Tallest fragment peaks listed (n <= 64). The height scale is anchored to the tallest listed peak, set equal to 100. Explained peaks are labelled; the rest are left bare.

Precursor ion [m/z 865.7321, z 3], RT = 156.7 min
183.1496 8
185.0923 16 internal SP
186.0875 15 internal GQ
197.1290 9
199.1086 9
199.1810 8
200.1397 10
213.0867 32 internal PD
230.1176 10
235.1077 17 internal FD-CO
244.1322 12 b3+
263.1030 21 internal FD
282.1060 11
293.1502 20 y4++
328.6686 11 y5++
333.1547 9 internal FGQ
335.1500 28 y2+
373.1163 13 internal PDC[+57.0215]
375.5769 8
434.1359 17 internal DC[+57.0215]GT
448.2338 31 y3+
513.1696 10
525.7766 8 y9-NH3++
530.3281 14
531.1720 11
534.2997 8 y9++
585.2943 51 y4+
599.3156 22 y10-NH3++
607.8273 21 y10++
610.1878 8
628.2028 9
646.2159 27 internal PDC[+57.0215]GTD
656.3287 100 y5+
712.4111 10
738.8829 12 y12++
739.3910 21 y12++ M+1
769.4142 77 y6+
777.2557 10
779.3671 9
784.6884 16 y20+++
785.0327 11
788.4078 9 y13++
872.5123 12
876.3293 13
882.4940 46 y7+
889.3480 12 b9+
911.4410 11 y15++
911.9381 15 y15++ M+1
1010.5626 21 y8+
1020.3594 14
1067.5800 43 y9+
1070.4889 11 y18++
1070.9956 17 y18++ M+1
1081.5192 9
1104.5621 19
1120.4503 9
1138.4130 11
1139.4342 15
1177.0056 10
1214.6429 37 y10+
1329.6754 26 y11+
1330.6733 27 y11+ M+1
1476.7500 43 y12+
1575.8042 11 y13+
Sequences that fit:
1) VGSPDC[+57.0215]GTDMVFDFGQLIAHIC[+57.0215]R (prob. 0.99)
Chemical formula: C111H171N31O35S3 | Intensity explained: 77% | Bonds covered: 16 of 22 | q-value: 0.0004 | From protein: 2-Oxopent-4-enoate hydratase (mhpD2, Q1LSA9) | Species: Cupriavidus metallidurans

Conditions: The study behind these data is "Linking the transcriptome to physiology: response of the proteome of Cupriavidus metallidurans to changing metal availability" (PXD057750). The sample is from Cupriavidus metallidurans CH34. Conditions of this sample: medium: Tris-buffered mineral salt medium with sodium gluconate. The peptides come from proteins digested with trypsin. Instrument: Orbitrap Exploris 480 (fragmentation by HCD).